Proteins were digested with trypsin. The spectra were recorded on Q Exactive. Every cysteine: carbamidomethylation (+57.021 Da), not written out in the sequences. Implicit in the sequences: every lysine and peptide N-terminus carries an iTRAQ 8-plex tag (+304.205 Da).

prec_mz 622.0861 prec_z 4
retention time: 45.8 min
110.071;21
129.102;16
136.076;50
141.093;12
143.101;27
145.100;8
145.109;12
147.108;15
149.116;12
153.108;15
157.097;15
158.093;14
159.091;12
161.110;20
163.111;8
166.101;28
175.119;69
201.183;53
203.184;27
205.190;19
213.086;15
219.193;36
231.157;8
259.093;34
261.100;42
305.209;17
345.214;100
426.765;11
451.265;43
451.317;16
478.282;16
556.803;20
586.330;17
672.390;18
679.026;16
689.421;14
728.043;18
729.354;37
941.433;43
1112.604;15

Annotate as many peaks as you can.
- 175.119: y1+
- 451.265: y3+
- 729.354: y5+
- 941.433: y7+
- 231.157: b1++
- 689.421: b3+
- 345.214: b3++
- 1112.604: b6+
- 556.803: b6++
- 586.330: b9+++
- 679.026: b11+++
- 158.093: y1-NH3+
- 672.390: b3-NH3+
- 213.086: internal PD
- 136.076: immonium Y
- 305.209: cleaved tag

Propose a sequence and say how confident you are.
RLDFFEKPDYDYLR
Confidence: very strong, 99%
Competing matches: -

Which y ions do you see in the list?
y1, y3, y5 and y7.

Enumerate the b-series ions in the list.
b1, b3, b6, b9 and b11.